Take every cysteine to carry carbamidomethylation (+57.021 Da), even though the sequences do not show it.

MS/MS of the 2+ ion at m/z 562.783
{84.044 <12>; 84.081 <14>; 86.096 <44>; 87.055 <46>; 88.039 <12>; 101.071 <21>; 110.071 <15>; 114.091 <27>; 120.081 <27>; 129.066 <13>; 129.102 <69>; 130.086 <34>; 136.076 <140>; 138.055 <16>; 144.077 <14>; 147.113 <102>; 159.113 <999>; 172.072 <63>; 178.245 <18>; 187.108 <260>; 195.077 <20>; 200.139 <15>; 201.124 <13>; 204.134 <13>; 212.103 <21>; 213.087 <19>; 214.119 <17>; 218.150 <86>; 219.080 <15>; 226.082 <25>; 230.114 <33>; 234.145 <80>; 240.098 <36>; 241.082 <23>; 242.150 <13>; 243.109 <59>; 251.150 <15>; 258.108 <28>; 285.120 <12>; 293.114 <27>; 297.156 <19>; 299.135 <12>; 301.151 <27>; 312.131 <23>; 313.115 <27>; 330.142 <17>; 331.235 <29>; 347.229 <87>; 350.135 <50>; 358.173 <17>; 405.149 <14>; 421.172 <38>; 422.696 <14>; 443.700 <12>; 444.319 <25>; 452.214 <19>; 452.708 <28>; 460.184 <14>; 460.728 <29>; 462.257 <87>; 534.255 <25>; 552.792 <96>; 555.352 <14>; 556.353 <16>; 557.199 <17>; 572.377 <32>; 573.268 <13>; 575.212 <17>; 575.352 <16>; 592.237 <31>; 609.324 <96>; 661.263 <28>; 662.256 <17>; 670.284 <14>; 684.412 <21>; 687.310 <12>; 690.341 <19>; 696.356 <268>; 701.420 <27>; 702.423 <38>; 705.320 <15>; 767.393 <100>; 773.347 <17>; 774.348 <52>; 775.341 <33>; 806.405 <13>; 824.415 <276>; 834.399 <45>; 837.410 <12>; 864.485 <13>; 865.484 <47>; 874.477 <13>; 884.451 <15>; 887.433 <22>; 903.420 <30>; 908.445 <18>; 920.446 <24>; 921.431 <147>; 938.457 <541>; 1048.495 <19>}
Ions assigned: {"a2": 159.113, "y9": 938.457, "y8": 824.415, "y6": 696.356, "b2": 187.108, "y9-NH3": 921.431, "y1": 147.113, "y7": 767.393, "y5": 609.324, "y4": 462.257, "y3": 347.229, "y2": 234.145, "y1-H2O": 129.102, "internal-NG": 172.072, "internal-NGA": 243.109, "internal-SFD": 350.135, "Imm-N": 87.055, "Imm-L/I": 86.096, "y1-NH3": 130.086, "y9-H2O^2": 460.728, "b3": 301.151, "Imm-F": 120.081, "y9-H2O": 920.446, "internal-GA-CO": 101.071, "b4": 358.173, "internal-NGAS": 330.142, "internal-VN": 214.119, "Imm-K-NH3": 84.081, "internal-NG-CO": 144.077, "internal-GA": 129.066, "internal-LS": 201.124, "y8-H2O": 806.405, "Imm-D": 88.039}
Potential peptides:
  SVNGASFDLSK (99%)
Mods: none
Formula: C48H77N13O18
Theoretical neutral mass: 1123.5510 Da
Backbone bonds with an ion: 9 of 10
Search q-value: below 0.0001
Order not shown by the fragments: S1-V2
Another precursor seems to contribute: QEYEQLIAK (2+, m/z 561.29): y2 218.150, b2 258.108, y3 331.235, b3 421.172, y4 444.319, y5 572.377, y6 701.420, y7 864.485

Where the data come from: The sample derives from Prevotella intermedia ATCC 25611 = DSM 20706. Experimental condition: strain: ATCC 25611. The digest was prepared with trypsin. The data come from Orbitrap Fusion Lumos.